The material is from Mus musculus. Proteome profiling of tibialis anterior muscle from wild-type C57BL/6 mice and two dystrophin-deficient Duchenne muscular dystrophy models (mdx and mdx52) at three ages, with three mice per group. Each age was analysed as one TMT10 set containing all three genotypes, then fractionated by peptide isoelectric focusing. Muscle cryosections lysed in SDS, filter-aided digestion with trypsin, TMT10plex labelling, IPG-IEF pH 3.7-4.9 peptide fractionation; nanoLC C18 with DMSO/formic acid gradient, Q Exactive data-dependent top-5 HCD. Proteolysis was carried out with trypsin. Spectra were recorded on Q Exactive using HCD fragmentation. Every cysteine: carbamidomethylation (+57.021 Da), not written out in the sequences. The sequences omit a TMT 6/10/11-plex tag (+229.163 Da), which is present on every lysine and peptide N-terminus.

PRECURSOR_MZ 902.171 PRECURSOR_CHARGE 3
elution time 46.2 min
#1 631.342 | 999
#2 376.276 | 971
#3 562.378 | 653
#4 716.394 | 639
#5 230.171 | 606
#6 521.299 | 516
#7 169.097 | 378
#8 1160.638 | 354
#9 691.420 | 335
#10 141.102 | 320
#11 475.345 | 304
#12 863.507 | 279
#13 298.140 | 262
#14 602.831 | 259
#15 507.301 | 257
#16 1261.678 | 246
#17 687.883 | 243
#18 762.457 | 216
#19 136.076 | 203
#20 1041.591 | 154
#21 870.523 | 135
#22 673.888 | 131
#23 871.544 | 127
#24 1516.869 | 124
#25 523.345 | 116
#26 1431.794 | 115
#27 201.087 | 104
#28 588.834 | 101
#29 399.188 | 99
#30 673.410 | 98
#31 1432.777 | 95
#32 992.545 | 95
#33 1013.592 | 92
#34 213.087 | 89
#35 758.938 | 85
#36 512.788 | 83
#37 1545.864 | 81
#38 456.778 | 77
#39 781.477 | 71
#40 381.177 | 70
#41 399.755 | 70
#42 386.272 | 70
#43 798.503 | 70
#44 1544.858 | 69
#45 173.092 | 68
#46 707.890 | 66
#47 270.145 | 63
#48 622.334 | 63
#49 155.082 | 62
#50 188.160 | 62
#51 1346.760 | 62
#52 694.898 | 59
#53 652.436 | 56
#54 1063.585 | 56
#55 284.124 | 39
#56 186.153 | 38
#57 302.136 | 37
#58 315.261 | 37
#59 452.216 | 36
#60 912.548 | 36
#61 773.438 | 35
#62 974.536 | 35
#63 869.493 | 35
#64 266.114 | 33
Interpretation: RVLAENEYGIGLPAETAESVK (confidence 99%)
Molecular formula: C114[13C]8H200N28[15N]2O38 | Monoisotopic mass: 2703.4849 Da | Share of listed intensity explained: 85% | Backbone bonds with an ion: 17 of 20 | Protein: Titin (Ttn, A2ASS6) | Protein positions: 23813-23833 | Protein's organism: Mus musculus
What each peak is:
376.276 → y1
475.345 → y2
562.378 → y3
691.420 → y4
762.457 → y5
863.507 → y6
992.545 → y7
1063.585 → y8
1160.638 → y9
386.272 → b1
798.503 → b5
399.755 → b5 2+
912.548 → b6
456.778 → b6 2+
1041.591 → b7
521.299 → b7 2+
602.831 → b8 2+
1261.678 → b9
631.342 → b9 2+
687.883 → b10 2+
1431.794 → b11
716.394 → b11 2+
1544.858 → b12
673.410 → y4-H2O
974.536 → y7-H2O
652.436 → b4-NH3
781.477 → b5-NH3
512.788 → b7-NH3 2+
622.334 → b9-H2O 2+
1013.592 → a7
1516.869 → a12
141.102 → PA-CO internal
155.082 → TA-H2O internal
169.097 → PA internal
173.092 → TA internal
201.087 → AE internal
284.124 → AET-H2O internal
298.140 → PAE internal
302.136 → AET internal
399.188 → PAET internal
136.076 → Imm-Y
230.171 → whole tag
1545.864 → b12 13C